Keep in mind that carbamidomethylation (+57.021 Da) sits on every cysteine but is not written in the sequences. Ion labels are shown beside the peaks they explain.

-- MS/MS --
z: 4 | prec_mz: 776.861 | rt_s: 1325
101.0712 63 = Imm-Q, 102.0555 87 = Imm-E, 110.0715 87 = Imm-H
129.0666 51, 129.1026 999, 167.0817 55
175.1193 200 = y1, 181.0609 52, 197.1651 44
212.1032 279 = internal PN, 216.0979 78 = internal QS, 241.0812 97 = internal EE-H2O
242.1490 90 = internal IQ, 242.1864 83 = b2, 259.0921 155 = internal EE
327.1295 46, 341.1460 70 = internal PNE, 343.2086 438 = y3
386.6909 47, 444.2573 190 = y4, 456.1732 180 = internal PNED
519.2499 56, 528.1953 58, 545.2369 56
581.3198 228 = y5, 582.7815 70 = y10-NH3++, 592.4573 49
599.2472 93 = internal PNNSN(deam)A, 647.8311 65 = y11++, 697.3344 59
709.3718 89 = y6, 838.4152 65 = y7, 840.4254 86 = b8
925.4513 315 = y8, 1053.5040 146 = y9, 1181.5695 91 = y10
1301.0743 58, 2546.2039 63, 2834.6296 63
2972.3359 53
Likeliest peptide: LKPNNSN(deam)APNEDQEEEIQQSEQHTPAR
Probability: 0.35
Runners-up: LKPNN(deam)SNAPNEDQEEEIQQSEQHTPAR, probability 0.25; LKPN(deam)NSNAPNEDQEEEIQQSEQHTPAR, probability 0.25
The peaks do not settle the modification site.
Source protein: Transmembrane protein 31 (TMEM31, Q5JXX7); Observed mass: 3103.415 Da

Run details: Organism of origin: Homo sapiens. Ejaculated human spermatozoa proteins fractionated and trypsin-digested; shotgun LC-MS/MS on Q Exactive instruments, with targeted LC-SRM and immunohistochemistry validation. Experimental condition: material: ejaculated spermatozoa. Method used for fragmentation: HCD.